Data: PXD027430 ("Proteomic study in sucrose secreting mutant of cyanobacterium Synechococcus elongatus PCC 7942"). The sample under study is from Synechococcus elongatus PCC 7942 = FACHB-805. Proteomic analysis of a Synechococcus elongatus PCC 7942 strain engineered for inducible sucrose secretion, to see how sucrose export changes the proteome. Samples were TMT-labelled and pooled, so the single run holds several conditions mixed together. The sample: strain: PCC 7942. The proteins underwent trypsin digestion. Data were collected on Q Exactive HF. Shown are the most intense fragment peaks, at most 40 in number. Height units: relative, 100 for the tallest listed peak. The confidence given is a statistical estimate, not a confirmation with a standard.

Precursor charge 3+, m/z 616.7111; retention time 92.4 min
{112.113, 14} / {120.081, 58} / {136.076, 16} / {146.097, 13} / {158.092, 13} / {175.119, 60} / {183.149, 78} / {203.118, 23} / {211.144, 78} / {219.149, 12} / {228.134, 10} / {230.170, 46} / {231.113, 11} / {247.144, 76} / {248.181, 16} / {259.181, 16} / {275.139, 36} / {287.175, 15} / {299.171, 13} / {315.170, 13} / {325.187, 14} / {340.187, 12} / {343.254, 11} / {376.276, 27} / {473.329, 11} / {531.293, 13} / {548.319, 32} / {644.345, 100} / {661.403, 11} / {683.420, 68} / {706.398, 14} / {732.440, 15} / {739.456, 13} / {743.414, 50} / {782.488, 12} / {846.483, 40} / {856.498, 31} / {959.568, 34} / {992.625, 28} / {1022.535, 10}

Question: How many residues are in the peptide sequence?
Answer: 15 residues long.

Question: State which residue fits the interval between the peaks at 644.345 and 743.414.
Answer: The difference is 99.069, which corresponds to valine (V), residue mass 99.068.

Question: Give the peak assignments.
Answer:
- 175.12: y1
- 683.42: y6
- 782.49: y7
- 992.63: y9
- 343.25: b1
- 644.35: b4
- 743.41: b5
- 856.50: b6
- 158.09: y1-NH3
- 299.17: int NLA
- 325.19: int PIN
- 230.17: intact tag

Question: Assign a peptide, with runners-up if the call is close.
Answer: (tmt)-IGEDVLPLVPINLAR (99%)

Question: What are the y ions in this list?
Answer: y1, y6, y7 and y9.

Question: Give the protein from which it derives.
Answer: Secretion protein HlyD (Synpcc7942_1399, Q31NE0), residues 338 to 352; it is shared, with other genes numbering 1.

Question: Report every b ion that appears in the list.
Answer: b1, b4, b5 and b6.